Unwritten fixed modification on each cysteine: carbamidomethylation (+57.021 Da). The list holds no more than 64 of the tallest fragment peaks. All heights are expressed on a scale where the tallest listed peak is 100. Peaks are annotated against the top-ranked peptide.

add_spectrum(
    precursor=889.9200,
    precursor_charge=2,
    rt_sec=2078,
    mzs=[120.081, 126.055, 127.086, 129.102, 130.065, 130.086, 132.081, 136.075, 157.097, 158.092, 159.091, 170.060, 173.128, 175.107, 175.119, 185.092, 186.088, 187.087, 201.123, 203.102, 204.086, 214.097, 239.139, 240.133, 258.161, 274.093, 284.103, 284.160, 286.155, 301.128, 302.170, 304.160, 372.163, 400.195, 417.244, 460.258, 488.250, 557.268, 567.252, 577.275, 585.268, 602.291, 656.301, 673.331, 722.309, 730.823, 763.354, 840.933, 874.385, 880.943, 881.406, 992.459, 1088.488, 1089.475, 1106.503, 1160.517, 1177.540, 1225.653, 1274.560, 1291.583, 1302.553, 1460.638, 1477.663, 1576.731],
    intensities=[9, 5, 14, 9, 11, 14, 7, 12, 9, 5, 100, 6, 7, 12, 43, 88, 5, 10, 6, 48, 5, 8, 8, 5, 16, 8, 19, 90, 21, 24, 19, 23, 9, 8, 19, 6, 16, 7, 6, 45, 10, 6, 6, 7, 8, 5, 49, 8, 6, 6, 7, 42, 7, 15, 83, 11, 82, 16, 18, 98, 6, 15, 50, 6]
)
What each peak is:
175.119,y1 +R
304.160,y2 +E
417.244,y3 +L
577.275,y4 +C
763.354,y5 +W
992.459,y7 +TQ
1106.503,y8 +N
1177.540,y9 +A
1291.583,y10 +N
1477.663,y11 +W
1576.731,y12 +V
203.102,b2 +TT
302.170,b3 +V
488.250,b4 +W
602.291,b5 +N
673.331,b6 +A
158.092,y1-NH3
874.385,y6-NH3
1088.488,y8-H2O
1089.475,y8-NH3
1160.517,y9-NH3
1274.560,y10-NH3
1460.638,y11-NH3
730.823,y11-NH3++
185.092,b2-H2O
284.160,b3-H2O
585.268,b5-NH3
656.301,b6-NH3
175.107,a2
460.258,a4
881.406,precursor-NH3++
173.128,internal TV-CO
186.088,internal NA
201.123,internal TV
258.161,internal VW-CO
286.155,internal VW
301.128,internal WN
372.163,internal WNA
400.195,internal VWN
159.091,immonium W
Best hit: TTVWNANTQWCLER
Confidence in the match: 0.99
Mods: only the fixed ones
Chemical formula: C77H115N23O24S
Explained intensity: 84%
Organism: Homo sapiens
Measured neutral mass: 1777.825 Da
Stretches of unproven order: T8-Q9

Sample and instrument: The sample comes from Homo sapiens. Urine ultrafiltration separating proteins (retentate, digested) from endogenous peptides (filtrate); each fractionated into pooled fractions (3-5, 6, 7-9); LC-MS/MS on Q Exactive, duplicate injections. Experimental condition: material: urine; clinical group: healthy; extract: protein fraction (ultrafiltration retentate, digested); fraction: fraction 3-5; method: LC-MS/MS, Q Exactive. Which fragmentation method? HCD.